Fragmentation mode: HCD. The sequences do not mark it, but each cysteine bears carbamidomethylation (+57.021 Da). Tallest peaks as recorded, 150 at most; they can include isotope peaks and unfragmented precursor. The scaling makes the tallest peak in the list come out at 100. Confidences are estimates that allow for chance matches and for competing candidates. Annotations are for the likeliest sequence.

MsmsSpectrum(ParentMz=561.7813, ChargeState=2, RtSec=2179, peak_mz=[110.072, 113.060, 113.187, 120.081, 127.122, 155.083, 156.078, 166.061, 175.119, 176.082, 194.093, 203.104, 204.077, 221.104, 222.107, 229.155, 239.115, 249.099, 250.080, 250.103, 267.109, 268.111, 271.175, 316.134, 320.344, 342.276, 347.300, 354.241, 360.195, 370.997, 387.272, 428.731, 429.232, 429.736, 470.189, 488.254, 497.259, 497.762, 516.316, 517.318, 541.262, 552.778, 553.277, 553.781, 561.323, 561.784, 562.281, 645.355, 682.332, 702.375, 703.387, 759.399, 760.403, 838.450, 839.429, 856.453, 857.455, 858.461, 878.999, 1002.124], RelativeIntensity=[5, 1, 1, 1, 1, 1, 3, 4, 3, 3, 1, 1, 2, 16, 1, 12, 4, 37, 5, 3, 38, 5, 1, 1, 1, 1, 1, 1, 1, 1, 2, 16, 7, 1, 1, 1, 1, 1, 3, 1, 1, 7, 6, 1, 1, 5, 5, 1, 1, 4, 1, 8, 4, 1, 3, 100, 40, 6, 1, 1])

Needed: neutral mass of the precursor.
(m/z − 1.00728) × 2 = 1121.548 Da.

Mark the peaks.
* 175.119 = y1 +R
* 387.272 = y3 +VL
* 516.316 = y4 +E
* 645.355 = y5 +E
* 702.375 = y6 +G
* 759.399 = y7 +G
* 856.453 = y8 +P
* 428.731 = y8++
* 497.259 = y9++ +H
* 267.109 = b2 +EH
* 271.175 = y2-NH3
* 838.450 = y8-H2O
* 839.429 = y8-NH3
* 488.254 = y9-H2O++
* 249.099 = b2-H2O
* 239.115 = a2
* 552.778 = precursor-H2O++
* 561.784 = precursor++
* 155.083 = internal PG
* 470.189 = internal PGGEE
* 110.072 = Imm-H
* 250.103 = b2-H2O isotope
* 268.111 = b2 isotope
* 429.232 = y8++ isotope
* 429.736 = y8++ 2nd isotope
* 497.762 = y9++ isotope
* 517.318 = y4 isotope
* 553.277 = precursor-H2O++ isotope
* 553.781 = precursor-H2O++ 2nd isotope
* 562.281 = precursor++ isotope
* 760.403 = y7 isotope
* 857.455 = y8 isotope
* 858.461 = y8 2nd isotope

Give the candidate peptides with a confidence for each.
1) EHPGGEEVLR: confident